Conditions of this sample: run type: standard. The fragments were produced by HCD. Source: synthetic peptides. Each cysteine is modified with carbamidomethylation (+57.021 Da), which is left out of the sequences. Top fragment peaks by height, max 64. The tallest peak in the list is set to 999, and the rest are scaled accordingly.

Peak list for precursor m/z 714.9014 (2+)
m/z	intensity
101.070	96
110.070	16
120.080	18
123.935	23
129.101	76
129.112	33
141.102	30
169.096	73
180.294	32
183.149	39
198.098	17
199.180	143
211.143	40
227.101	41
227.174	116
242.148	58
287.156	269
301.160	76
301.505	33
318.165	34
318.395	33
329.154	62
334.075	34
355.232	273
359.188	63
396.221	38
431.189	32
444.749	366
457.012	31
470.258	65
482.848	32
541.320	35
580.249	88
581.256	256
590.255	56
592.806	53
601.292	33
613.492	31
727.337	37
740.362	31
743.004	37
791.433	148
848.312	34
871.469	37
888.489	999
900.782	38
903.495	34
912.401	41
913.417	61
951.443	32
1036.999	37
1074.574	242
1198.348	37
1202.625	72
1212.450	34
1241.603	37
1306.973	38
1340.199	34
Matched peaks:
  101.070 imm. Q
  129.112 imm. R
  183.149 internal PI-CO
  199.180 a2
  211.143 internal PI
  227.174 b2
  242.148 internal LQ
  355.232 b3
  396.221 y7(2+)
  444.749 y8(2+)
  592.806 y10-H2O(2+)
  791.433 y7
  871.469 y8-NH3
  888.489 y8
  1074.574 y9
  1202.625 y10
Peptide: ILQWPPIYTAAR, fairly high
Share of listed intensity explained: 56% | Bonds covered: 4 of 11 | Order taken from the database: P6-R12